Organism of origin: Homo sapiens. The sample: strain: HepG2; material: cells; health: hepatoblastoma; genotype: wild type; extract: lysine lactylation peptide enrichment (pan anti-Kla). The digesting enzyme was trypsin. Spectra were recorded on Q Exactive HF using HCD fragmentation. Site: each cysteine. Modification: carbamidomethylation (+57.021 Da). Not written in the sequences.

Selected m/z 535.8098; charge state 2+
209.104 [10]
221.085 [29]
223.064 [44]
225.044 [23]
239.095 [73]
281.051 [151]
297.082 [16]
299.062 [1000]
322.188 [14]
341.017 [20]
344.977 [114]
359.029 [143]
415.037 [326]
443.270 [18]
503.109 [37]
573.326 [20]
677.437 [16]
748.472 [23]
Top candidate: VDLGLPEK[+72.0211]K
Posterior probability: 0.25
Alternative assignments: VDLGLPEKK[+72.0211] [0.15]
Measured neutral mass: 1069.605 Da
Fragment matches (first sequence): 573.326 is y4+